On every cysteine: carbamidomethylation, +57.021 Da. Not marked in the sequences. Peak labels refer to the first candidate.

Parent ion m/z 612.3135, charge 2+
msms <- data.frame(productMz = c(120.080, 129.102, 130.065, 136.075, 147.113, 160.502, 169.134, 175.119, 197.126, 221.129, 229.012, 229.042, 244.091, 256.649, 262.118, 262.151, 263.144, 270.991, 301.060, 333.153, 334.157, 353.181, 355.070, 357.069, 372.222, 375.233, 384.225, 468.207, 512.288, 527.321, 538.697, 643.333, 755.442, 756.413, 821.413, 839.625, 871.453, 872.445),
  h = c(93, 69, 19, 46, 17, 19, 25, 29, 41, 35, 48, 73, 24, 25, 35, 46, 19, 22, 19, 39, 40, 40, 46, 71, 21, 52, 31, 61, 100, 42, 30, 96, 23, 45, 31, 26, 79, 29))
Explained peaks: 512.288 [y4] | 643.333 [y5] | 871.453 [y7] | 468.207 [b4] | 375.233 [y3] | 262.151 [y2] | 756.413 [y6] | 197.126 [a2] | 353.181 [b3] | 175.119 [y1]
Rank 1: (pyro)-QLQDLMHISR, probability 99%
PTMs: cyclisation to pyroglutamate on the N-terminus; Chemical formula: C52H86N16O16S; Error: -0.3 ppm; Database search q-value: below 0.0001; Protein match: Isoform SH-iPLA2 of 85/88 kDa calcium-independent phospholipase A2 (PLA2G6, O60733-2); Order not fixed by the main ion series: Q1-Q3

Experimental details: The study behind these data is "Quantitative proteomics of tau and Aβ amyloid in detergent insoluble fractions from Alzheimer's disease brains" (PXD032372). The sample material stems from Homo sapiens. Recorded for this sample: material: frontal cortex; clinical group: Alzheimer's disease. Digestion protease: trypsin. Fragmentation: HCD; instrument: Orbitrap Eclipse.